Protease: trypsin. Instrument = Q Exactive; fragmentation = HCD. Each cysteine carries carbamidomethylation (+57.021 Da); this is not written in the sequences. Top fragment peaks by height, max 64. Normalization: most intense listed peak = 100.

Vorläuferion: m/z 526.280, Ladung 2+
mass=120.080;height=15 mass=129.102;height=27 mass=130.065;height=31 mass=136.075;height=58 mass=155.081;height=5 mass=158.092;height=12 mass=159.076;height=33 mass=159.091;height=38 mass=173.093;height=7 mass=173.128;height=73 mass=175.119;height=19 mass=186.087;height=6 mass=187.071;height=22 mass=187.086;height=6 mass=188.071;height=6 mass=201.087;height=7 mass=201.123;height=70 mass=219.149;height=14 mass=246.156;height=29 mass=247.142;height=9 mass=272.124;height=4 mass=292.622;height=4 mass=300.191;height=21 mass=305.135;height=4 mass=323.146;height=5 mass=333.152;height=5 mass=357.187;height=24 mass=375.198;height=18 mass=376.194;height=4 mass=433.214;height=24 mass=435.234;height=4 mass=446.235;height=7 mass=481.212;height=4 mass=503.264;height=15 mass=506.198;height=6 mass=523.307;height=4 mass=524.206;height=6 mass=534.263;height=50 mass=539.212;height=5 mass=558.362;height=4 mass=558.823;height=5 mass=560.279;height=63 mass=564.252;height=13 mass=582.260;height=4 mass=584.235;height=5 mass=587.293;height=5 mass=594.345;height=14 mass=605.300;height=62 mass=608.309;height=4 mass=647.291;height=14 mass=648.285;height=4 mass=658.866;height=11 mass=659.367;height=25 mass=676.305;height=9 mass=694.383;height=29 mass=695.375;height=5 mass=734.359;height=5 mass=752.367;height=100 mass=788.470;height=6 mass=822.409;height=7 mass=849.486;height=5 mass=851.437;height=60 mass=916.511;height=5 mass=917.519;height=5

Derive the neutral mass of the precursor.
1050.545 Da, calculated as (m/z − 1.00728) × 2.

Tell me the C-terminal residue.
The residue is arginine (R).

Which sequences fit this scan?
SIVFATGGSGR (99%)

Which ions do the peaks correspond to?
120.080,immonium F
155.081,internal AT-H2O
158.092,y_1-NH3
159.076,internal TG
173.093,internal AT
173.128,a_2
175.119,y_1
201.123,b_2
219.149,internal VF-CO
247.142,internal VF
300.191,b_3
376.194,y_4
433.214,y_5
534.263,y_6
587.293,y_7-H2O
605.300,y_7
734.359,y_8-H2O
752.367,y_8
851.437,y_9

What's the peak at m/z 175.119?
The m/z 175.119 peak is y_1, meaning the last residue (R), charge 1+.

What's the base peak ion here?
The ion y_8 accounts for m/z 752.367: the last 8 residues (FATGGSGR), charge 1+.